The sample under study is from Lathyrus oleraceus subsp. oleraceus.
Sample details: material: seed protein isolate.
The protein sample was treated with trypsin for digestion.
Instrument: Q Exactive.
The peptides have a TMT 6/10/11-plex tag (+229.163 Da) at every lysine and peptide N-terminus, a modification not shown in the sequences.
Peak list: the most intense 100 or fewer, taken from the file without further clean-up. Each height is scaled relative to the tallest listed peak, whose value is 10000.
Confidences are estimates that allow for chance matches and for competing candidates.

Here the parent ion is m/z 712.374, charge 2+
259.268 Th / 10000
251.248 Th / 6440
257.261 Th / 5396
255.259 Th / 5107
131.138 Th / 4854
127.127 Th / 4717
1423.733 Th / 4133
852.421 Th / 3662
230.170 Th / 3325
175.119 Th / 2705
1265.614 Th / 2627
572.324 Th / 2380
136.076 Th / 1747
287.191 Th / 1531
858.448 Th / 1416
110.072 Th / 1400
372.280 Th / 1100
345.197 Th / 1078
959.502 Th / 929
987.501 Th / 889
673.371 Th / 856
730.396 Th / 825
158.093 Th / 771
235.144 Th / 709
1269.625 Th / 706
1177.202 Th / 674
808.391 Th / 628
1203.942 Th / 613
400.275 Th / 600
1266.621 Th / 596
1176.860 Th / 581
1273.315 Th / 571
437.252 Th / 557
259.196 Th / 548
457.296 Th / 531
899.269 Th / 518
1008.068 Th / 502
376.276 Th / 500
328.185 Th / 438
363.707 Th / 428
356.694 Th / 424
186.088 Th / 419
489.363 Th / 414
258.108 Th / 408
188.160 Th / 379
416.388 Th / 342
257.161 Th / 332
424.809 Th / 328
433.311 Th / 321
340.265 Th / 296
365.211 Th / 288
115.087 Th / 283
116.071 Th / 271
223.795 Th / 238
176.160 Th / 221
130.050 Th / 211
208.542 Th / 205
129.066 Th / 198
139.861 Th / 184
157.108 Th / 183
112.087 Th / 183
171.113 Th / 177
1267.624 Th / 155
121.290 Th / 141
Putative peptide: GIGN[+0.9840]TGQEYVR
Conf.: 99%
Runners-up: n/a
Modified residues: deamidation on N4 | Elemental formula: C58[13C]4H99N16[15N]O21 | Calculated monoisotopic mass: 1422.7306 Da | Intensity explained: 46% | Precursor neutral mass: 1422.733 Da | Order taken from the database: Y9-V10
Fragment ions:
112.09: R-17 immonium
127.13: tag reporter
131.14: tag reporter
136.08: Y immonium
157.11: y1-18
158.09: y1-17
175.12: y1
230.17: cleaved tag
257.16: y2-17
259.20: a1
287.19: b1
372.28: a2
400.28: b2
437.25: y3
457.30: b3
572.32: b4
673.37: b5
730.40: b6
852.42: y7
858.45: b7
959.50: a8
987.50: b8
1423.73: precursor